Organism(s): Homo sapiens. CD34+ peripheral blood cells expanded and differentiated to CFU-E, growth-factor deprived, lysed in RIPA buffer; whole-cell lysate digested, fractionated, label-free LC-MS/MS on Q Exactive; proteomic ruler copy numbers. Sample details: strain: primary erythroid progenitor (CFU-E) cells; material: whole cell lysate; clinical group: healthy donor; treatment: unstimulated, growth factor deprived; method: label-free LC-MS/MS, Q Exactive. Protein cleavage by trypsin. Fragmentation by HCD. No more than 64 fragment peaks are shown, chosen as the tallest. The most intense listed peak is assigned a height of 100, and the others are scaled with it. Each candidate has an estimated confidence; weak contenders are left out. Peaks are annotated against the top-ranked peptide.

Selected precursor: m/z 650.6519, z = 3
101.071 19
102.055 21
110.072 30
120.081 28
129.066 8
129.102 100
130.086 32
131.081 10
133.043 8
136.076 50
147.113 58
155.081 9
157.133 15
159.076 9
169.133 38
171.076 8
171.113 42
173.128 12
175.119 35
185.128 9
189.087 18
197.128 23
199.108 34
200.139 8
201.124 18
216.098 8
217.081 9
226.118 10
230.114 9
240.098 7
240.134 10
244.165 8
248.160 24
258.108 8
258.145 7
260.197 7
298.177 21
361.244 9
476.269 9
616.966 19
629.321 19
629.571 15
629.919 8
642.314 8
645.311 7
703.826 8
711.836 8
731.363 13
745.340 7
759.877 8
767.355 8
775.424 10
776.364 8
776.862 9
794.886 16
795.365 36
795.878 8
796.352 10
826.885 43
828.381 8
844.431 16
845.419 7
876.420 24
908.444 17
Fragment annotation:
* 147.113 = y1 +K
* 248.160 = y2 +T
* 361.244 = y3 +L
* 476.269 = y4 +D
* 795.365 = y7 +GM[Oxidation]D
* 908.444 = y8 +L
* 711.836 = y12(2+)
* 776.364 = y13(2+) +E
* 826.885 = y14(2+) +T
* 876.420 = y15(2+) +V
* 616.966 = y16(3+) +P
* 199.108 = b2 +TP
* 298.177 = b3 +V
* 129.102 = y1-H2O
* 130.086 = y1-NH3
* 794.886 = y14-CH4SO(2+)
* 767.355 = b7-H2O
* 171.113 = a2
* 629.321 = prec-CH4SO(3+)
* 101.071 = imm Q
* 102.055 = imm E
* 776.862 = y13(2+) isotope
Best candidate: TPVTEQEEKLGM[Oxidation]DDLTK
Assignment confidence: 99%
Formula: C81H136N20O33S | Calculated mass: 1948.9299 Da | Precursor error: +2.0 ppm | Cleavages seen: 11 of 16 | Source protein: Sister chromatid cohesion protein PDS5 homolog B (PDS5B, Q9NTI5) | Location: 1220-1236 | Stretches of unproven order: Q6-K9, G11-D13